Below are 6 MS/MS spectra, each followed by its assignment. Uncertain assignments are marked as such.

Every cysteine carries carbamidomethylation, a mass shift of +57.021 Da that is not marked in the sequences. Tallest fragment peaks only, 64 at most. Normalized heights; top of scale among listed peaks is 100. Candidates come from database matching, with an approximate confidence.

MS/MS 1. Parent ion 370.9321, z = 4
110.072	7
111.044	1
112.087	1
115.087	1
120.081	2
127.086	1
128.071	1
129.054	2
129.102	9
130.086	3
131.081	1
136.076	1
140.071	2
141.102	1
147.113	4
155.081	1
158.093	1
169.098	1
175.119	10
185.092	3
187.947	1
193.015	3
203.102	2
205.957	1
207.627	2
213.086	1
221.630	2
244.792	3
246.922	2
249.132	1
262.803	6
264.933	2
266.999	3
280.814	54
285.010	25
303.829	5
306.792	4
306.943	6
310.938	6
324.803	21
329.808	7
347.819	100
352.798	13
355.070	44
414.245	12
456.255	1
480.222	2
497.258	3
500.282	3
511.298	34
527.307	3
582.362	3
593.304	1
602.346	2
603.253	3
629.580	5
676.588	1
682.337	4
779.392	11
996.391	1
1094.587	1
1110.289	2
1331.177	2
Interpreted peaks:
110.072 immonium H
112.087 immonium R-NH3
158.093 y1-NH3
175.119 y1
249.132 y4 2+
497.258 y4
603.253 b5
682.337 y6
779.392 y7
Matches:
1) CKAENVPGQHGQR: 0.90
Calculated mass: 1479.7001 Da; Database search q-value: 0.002

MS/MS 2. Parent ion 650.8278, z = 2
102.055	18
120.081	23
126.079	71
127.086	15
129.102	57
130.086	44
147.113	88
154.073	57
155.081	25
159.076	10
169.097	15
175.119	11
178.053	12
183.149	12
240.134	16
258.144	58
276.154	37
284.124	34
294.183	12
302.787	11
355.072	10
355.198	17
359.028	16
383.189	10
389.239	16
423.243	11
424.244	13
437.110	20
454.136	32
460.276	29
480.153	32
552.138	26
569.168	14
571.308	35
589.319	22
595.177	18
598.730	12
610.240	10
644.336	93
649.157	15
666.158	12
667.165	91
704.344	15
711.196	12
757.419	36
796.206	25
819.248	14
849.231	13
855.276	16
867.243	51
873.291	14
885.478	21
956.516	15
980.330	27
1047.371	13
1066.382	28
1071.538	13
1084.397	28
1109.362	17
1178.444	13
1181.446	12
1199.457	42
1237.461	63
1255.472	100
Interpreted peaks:
102.055 immonium E
159.076 b2
175.119 y1
644.336 y6
757.419 y7
885.478 y8
956.516 y9
1071.538 y10
Matches:
1) ASADAQLPEGVSR: 0.90
Calculated mass: 1299.6419 Da; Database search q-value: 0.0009

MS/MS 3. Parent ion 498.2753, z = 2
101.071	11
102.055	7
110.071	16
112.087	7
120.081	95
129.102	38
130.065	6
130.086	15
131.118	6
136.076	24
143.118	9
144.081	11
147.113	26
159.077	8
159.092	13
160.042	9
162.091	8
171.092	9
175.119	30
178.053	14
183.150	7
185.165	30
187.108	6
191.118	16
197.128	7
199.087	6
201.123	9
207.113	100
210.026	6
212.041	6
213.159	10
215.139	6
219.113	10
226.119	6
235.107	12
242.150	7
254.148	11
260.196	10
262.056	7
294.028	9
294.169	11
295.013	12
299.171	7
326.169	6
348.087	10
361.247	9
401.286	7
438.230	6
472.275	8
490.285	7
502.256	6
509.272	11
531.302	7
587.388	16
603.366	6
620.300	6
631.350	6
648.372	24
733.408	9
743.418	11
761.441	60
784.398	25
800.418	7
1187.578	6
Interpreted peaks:
102.055 immonium E
120.081 immonium F
129.102 y1-H2O
130.086 y1-NH3
147.113 y1
207.113 a2
235.107 b2
260.196 y2
361.247 y3
472.275 y4-H2O
490.285 y4
603.366 y5
743.418 y7-H2O
761.441 y7
Matches:
1) SFGTLETLK: 0.99
Calculated mass: 994.5335 Da; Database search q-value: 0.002

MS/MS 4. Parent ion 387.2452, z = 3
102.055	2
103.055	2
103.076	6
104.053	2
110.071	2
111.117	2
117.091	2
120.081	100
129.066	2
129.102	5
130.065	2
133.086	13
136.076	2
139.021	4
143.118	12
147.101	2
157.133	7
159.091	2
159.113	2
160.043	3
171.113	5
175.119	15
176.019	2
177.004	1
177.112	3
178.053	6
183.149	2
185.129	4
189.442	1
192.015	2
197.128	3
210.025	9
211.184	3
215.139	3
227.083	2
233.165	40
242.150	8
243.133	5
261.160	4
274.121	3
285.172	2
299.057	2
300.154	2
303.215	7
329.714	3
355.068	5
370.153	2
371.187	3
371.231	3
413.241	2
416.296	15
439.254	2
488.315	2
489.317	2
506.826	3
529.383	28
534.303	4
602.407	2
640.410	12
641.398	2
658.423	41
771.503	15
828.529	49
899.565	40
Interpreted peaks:
102.055 immonium E
120.081 immonium F
129.066 int. AG
143.118 int. GL-CO
157.133 int. LA-CO
171.113 int. GL
175.119 y1
185.129 int. LA
215.139 int. LE-CO
233.165 a2
242.150 int. LAG
243.133 int. LE
261.160 b2
300.154 int. GLE
303.215 y2
329.714 y5 2+
413.241 int. GLEL
416.296 y3
506.826 y9 2+
529.383 y4
640.410 y5-H2O
641.398 y5-NH3
658.423 y5
771.503 y6
828.529 y7
899.565 y8
Matches:
1) FLAGLELLKR: 0.99
Calculated mass: 1158.7125 Da; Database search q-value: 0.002

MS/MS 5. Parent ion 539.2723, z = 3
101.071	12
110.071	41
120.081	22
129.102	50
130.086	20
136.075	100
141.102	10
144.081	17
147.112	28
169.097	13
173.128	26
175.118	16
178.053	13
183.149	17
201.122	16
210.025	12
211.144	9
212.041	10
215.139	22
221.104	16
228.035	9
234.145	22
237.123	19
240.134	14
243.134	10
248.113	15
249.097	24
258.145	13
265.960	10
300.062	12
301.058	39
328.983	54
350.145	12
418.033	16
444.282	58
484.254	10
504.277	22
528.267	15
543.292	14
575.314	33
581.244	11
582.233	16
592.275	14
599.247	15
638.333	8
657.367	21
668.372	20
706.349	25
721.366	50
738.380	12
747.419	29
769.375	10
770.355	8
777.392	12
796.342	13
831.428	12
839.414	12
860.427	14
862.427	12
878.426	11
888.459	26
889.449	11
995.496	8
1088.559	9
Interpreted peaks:
101.071 immonium Q
129.102 y1-H2O
130.086 y1-NH3
136.075 immonium Y
147.112 y1
201.122 y2-NH3
504.277 y5
528.267 y10-H2O 2+
543.292 b5
575.314 y6
706.349 b6
738.380 y7
777.392 b7
839.414 y8
860.427 b8-H2O
878.426 b8
Matches:
1) SRGELYATYAGQTAK: 0.95
Calculated mass: 1614.8002 Da; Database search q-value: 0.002

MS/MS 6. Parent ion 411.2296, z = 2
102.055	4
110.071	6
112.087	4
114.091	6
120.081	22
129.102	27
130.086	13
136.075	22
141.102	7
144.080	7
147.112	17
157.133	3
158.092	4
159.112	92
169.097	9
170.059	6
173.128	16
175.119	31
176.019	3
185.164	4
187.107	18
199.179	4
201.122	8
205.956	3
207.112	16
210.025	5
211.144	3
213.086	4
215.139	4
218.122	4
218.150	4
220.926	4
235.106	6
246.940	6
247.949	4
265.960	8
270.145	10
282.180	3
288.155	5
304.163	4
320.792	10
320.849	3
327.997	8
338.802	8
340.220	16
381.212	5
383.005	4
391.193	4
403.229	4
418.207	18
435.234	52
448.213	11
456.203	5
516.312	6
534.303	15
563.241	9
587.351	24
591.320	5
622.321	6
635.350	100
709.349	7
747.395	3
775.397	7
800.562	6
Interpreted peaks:
102.055 immonium E
112.087 immonium R-NH3
136.075 immonium Y
158.092 y1-NH3
175.119 y1
207.112 a2
235.106 b2
304.163 y2
403.229 y3
516.312 y4
587.351 y5
Matches:
1) AYALVER: 0.80
2) other: 0.20

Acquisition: Proteolysis was carried out with trypsin. Fragments with a clear isotope pattern were recalculated as singly charged ions.